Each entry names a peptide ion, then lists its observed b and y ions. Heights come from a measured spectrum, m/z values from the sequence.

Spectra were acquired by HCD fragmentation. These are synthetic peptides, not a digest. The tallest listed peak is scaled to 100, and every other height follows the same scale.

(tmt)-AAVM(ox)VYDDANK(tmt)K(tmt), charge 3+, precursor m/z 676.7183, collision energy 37
301.2073	31	b1
367.2704	5	y2++
372.2444	39	b2
376.2757	19	y1
424.2919	6	y3++
459.8105	100	y4++
471.3128	40	b3
517.3240	63	y5++
574.8374	7	y6++
618.3483	9	b4
656.3691	13	y7++
705.9033	10	y8++
717.4167	7	b5
733.5336	4	y2
779.4210	2	y9++
826.9396	3	b11++
828.9552	2	y10++
847.5765	6	y3
864.4738	2	y11++
880.4800	2	b6
918.6136	6	y4
995.5070	5	b7
1033.6406	6	y5
1110.5339	5	b8
1148.6676	8	y6
1181.5710	1	b9
1311.7308	9	y7
1410.7993	4	y8
1652.8718	5	b11

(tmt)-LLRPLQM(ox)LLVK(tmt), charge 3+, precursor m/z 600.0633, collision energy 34
294.7177	2	y3++
306.7234	27	b3++
343.2543	22	b1
376.2757	88	y1
411.7918	12	b5++
424.7775	2	y5++
456.3383	8	b2
475.3441	100	y2
475.8211	30	b6++
545.3488	2	y7++
549.3387	26	b7++
588.4282	68	y3
605.8808	23	b8++
612.4395	7	b3
662.4229	24	b9++
671.9257	5	y9++
701.5123	24	y4
711.9570	15	b10++
728.4678	16	y10++
848.5477	6	y5
1186.7430	2	y8

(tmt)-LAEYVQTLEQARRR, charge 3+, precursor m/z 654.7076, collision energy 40
175.1190	100	y1
331.2201	3	y2
343.2543	20	b1
343.7121	3	y5++
414.2914	18	b2
543.3340	51	b3
558.3583	2	y4
706.3973	50	b4
710.3944	2	y11++
805.4657	19	b5
810.4343	3	y13++
933.5243	8	b6
1034.5720	3	b7

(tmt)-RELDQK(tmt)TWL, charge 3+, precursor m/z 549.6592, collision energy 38
132.1019	9	y1
193.6393	4	b1++
258.1606	10	b2++
314.7026	3	b3++
318.1812	7	y2
372.2161	100	b4++
386.2713	3	b1
436.2454	6	b5++
515.3139	2	b2
614.8743	10	b6++
665.3982	11	b7++
743.4249	15	b4
758.4378	2	b8++
776.4868	5	y4
871.4835	4	b5
904.5453	19	y5

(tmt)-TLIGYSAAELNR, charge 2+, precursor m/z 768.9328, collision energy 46
175.1190	63	y1
289.1619	12	y2
331.2179	100	b1
402.2459	27	y3
444.3019	66	b2
531.2885	4	y4
557.3860	34	b3
602.3256	5	y5
614.4075	54	b4
673.3628	6	y6
760.3948	7	y7
777.4708	22	b5
864.5028	21	b6
923.4581	3	y8
935.5400	10	b7
980.4796	11	y9
1006.5771	6	b8
1093.5636	5	y10
1135.6196	2	b9
1206.6477	3	y11

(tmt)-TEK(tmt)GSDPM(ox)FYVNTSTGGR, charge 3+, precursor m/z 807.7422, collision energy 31
175.1190	1	y1
477.2416	1	y5
481.2896	1	b5++
538.8030	100	b6++
578.2892	1	y6
660.8471	2	b8++
673.3139	2	y12++
692.3322	4	y7
734.3813	2	b9++
791.4006	3	y8
815.9130	2	b10++
865.4472	1	b11++
922.4687	2	b12++
954.4639	3	y9
1076.5988	3	b6
1101.5323	6	y10
1345.6205	10	y12

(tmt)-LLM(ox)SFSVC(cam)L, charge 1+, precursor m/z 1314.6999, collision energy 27
292.1326	8	y2
343.2543	19	b1
456.3383	45	b2
603.3737	33	b3
690.4058	17	b4
837.4742	54	b5
924.5062	54	b6
1023.5746	100	b7
1183.6052	43	b8

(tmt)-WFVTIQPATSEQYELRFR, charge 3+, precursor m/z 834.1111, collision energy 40
175.1190	70	y1
296.1899	21	y4++
322.1874	17	y2
416.2495	63	b1
506.2722	7	y7++
563.3179	71	b2
591.3726	11	y4
662.3864	74	b3
720.4152	16	y5
748.8782	15	y12++
763.4340	100	b4
876.5181	31	b5
1004.5767	23	b6
1011.5370	9	y7
1043.0419	9	y17++
1227.6117	8	y9
1328.6593	6	y10
1496.7493	13	y12

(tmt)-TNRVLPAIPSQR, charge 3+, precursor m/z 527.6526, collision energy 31
175.1190	45	y1
244.1348	12	y4++
300.6768	2	y5++
301.1846	31	b3++
303.1775	2	y2
331.2179	2	b1
350.7188	10	b4++
384.7218	20	y7++
390.2096	2	y3
407.2608	35	b5++
441.2638	3	y8++
445.2608	3	b2
455.7872	5	b6++
487.2623	65	y4
491.3058	44	b7++
547.8478	100	b8++
596.3742	5	b9++
600.3464	13	y5
601.3619	5	b3
625.8701	7	y11++
639.8902	24	b10++
671.3835	12	y6
703.9195	26	b11++
768.4363	81	y7
813.5144	6	b5
881.5203	13	y8
980.5887	15	y9
981.6043	16	b7
1094.6884	11	b8

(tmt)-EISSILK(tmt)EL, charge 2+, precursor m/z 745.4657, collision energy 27
359.2128	67	b1
472.2969	33	b2
615.3971	67	b7++
679.9184	100	b8++

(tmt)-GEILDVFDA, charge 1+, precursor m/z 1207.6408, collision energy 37
287.1917	9	b1
416.2343	74	b2
529.3184	37	b3
642.4024	17	b4
757.4293	100	b5
856.4977	8	b6
1003.5662	3	b7
1118.5931	4	b8